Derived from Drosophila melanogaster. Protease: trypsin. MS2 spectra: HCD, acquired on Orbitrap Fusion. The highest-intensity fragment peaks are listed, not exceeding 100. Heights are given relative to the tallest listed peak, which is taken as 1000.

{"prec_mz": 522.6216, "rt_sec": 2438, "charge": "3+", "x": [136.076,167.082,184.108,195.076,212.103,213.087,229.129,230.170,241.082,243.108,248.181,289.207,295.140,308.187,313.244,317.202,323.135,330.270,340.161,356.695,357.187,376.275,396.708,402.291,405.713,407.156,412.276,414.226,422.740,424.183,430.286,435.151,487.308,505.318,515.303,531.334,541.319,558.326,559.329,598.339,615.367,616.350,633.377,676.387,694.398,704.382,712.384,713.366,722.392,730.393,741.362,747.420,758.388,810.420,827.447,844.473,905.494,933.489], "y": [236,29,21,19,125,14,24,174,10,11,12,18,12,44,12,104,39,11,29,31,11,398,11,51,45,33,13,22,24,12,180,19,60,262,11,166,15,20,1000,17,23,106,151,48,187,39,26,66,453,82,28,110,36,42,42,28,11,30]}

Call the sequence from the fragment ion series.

For precursor m/z 522.6216 and charge 3+: neutral mass 1564.843 Da.

y series, reading in from the C-terminus, initial value water plus a proton (19.018):
y1 376.275: +357.257 = K(+229.16)
y2 505.318: +129.043 = E
y3 633.377: +128.059 = Q
y4 747.420: +114.043 = N
y5 844.473: +97.053 = P
From the final y ion to the whole peptide (MH+): 721.38 = a stretch that the mass alone does not identify

Reading the b ions from the N-terminus, with a proton (1.007) as the start:
b1 317.202: +316.195 = S with the terminal +229.16
b2 430.286: +113.084 = L/I
b3 559.329: +129.043 = E
b4 722.392: +163.063 = Y
b6 933.489: +211.097 = a gap that fits N + P (order open)
Gap from the last b ion to MH+ - H2O: 614.35 = a stretch that the mass alone does not identify

The matched peptide is [TMT6plex]-SLEYPNQEK[TMT6plex], calculated mass 1564.850 Da. The ladders do not distinguish L from I.

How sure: 0.99
Ion assignments: immonium Y 136.08 | internal-PN-CO 184.11 | internal-PN 212.10 | cleaved tag 230.17 | internal-NQ 243.11 | a1 289.21 | y3-H2O 2+ 308.19 | b1 317.20 | internal-PNQ 340.16 | y1 376.28 | a2 402.29 | b2-H2O 412.28 | y5-NH3 2+ 414.23 | y5 2+ 422.74 | b2 430.29 | y2-H2O 487.31 | y2 505.32 | a3 531.33 | b3-H2O 541.32 | b3 559.33 | y3-H2O 615.37 | y3-NH3 616.35 | y3 633.38 | a4 694.40 | b4-H2O 704.38 | b4 722.39 | y4-NH3 730.39 | y4 747.42 | y5-NH3 827.45 | y5 844.47 | a6 905.49 | b6 933.49